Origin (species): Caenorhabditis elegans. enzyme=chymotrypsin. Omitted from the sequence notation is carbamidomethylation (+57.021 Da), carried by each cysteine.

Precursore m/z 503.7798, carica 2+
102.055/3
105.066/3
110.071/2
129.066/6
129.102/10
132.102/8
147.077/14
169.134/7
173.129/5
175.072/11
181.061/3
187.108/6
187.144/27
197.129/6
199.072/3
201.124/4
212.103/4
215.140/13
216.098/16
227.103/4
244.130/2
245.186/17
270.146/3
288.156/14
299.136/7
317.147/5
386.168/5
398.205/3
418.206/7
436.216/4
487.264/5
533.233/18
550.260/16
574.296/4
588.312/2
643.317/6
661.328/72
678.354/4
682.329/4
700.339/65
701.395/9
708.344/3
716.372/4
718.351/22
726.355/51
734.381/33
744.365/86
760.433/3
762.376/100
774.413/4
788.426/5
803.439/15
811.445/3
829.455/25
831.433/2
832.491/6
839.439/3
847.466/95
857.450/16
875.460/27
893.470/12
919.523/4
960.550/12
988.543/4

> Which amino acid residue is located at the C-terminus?
L/I (leucine or isoleucine).

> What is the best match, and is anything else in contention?
- SSSRDKTIL (prob. 0.99)

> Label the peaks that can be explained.
132.102 y1+, 147.077 a2+, 175.072 b2+, 187.144 internal TI-CO, 197.129 internal TI-H2O, 215.140 internal TI, 244.130 internal DK, 245.186 y2+, 418.206 b4+, 487.264 internal SRDK, 533.233 b5+, 643.317 b6-H2O+, 661.328 b6+, 734.381 a7+, 744.365 b7-H2O+, 762.376 b7+, 832.491 y7+, 847.466 a8+, 857.450 b8-H2O+, 875.460 b8+, 919.523 y8+

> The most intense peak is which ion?
For m/z 762.376, the assignment is b7+: the first 7 residues (SSSRDKT), charge 1+.

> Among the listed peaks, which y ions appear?
y1, y2, y7 and y8.